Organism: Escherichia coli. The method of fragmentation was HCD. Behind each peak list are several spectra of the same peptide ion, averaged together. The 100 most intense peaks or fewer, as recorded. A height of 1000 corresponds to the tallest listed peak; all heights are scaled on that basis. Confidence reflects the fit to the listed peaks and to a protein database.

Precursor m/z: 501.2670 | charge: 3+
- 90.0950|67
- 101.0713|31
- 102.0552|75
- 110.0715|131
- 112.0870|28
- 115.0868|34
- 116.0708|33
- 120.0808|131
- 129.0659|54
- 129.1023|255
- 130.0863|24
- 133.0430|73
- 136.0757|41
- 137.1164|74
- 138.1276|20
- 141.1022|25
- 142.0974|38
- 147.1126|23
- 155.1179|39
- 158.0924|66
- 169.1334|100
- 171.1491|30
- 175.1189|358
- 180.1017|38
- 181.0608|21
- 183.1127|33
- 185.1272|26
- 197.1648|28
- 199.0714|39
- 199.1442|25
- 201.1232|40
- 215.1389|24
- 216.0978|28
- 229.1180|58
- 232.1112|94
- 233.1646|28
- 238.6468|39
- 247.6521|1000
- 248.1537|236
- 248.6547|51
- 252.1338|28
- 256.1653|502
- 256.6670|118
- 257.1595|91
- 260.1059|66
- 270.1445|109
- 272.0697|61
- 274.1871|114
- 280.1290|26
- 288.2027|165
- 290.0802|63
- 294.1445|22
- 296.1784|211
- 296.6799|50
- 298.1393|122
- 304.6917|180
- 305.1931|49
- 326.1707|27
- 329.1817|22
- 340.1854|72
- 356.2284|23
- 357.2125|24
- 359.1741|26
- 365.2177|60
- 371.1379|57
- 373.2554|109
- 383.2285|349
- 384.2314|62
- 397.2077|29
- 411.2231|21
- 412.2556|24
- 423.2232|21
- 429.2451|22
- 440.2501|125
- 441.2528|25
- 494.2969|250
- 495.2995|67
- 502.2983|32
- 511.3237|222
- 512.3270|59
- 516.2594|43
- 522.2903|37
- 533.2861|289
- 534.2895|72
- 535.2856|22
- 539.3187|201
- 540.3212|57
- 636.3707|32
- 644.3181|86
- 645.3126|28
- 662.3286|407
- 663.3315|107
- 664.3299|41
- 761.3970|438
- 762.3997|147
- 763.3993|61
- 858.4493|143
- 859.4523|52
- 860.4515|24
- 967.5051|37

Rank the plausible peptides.
KLDM(+57.02)VPVEC(+57.02)VVR - fairly confident, 95%

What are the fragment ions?
175.1189 -> y1 | 274.1871 -> y2 | 373.2554 -> y3 | 533.2861 -> y4 | 662.3286 -> y5 | 761.3970 -> y6 | 858.4493 -> y7 | 357.2125 -> b3 | 158.0924 -> y1-NH3 | 257.1595 -> y2-NH3 | 356.2284 -> y3-NH3 | 516.2594 -> y4-NH3 | 340.1854 -> b3-NH3 | 326.1707 -> PVE internal | 359.1741 -> C(+57.02)VV internal | 102.0552 -> immonium E | 112.0870 -> immonium R-NH3 | 133.0430 -> immonium C(cam) | 534.2895 -> y4 isotope | 535.2856 -> y4 2nd isotope | 663.3315 -> y5 isotope | 664.3299 -> y5 2nd isotope | 762.3997 -> y6 isotope | 763.3993 -> y6 2nd isotope | 859.4523 -> y7 isotope | 860.4515 -> y7 2nd isotope